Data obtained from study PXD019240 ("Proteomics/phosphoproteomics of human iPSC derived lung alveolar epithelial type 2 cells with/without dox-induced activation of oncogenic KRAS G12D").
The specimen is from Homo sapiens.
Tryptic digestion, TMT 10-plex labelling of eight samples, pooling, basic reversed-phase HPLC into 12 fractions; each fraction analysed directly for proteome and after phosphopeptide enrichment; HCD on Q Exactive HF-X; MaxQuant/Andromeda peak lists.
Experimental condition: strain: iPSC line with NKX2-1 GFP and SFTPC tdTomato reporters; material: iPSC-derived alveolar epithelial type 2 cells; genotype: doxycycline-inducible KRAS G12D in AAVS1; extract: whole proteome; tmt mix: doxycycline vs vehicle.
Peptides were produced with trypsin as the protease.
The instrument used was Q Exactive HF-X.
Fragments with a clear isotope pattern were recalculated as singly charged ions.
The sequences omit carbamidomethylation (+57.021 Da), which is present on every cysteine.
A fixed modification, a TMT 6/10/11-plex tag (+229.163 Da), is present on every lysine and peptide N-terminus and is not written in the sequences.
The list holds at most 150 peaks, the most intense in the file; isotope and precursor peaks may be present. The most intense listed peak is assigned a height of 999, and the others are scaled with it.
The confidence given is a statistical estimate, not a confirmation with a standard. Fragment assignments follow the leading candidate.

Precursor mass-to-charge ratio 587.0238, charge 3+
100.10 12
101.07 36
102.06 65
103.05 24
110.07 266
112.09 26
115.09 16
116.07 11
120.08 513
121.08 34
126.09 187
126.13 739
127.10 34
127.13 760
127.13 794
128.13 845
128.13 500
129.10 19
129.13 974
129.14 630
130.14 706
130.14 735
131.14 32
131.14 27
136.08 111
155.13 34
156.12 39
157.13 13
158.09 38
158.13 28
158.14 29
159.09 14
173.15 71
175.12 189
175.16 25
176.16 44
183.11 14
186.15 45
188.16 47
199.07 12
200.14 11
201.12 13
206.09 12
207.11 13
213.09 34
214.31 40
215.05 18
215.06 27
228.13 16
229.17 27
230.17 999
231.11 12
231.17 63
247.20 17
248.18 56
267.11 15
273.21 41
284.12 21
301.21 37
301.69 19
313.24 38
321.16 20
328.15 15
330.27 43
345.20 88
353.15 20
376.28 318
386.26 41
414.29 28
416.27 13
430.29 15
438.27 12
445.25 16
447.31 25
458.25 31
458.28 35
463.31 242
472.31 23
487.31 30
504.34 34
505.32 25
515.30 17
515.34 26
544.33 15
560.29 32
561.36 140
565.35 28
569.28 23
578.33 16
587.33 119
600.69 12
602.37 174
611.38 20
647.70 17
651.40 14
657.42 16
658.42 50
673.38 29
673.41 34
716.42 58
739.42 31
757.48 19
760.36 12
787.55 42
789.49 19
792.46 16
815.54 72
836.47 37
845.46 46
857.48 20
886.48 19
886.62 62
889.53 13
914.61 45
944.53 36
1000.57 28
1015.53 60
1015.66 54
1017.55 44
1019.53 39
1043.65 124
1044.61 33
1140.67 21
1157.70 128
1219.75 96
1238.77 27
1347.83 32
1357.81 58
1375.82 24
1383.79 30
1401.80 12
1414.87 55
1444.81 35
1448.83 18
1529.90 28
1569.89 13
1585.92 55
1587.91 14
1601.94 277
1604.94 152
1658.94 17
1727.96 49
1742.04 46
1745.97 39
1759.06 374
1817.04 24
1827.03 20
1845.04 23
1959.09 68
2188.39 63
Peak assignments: y1 (376.28); y2 (505.32); y3 (602.37); y3(2+) (301.69); y4 (716.42); y5 (845.46); y6 (944.53); y7(2+) (651.40); y8 (1414.87); b1 (345.20); b2 (458.28); b3 (815.54); b4 (914.61); b5 (1043.65); b6 (1157.70); b8 (1383.79); y2-H2O (487.31); b6-NH3 (1140.67); a2 (430.29); a3 (787.55); a4 (886.62); a5 (1015.66); precursor (1759.06); E immonium (102.06); whole tag (230.17); tag reporter (126.13); tag reporter (127.13); tag reporter (127.13); tag reporter (128.13); tag reporter (128.13); tag reporter (129.13); tag reporter (129.14); tag reporter (130.14); tag reporter (130.14); tag reporter (131.14); tag reporter (131.14); whole tag+i (231.17)
Top candidate: DLKVENPEK [0.99]
Modifications: only the fixed ones; Formula: C70[13C]12H138N15[15N]3O23; Cleavages seen: 8 of 8; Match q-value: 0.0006; Source protein: Ubiquitin conjugation factor E4 B (UBE4B, O95155); Location: 1135-1143; Taxon: Homo sapiens; Neutral mass: 1758.050 Da; Order not shown by the fragments: none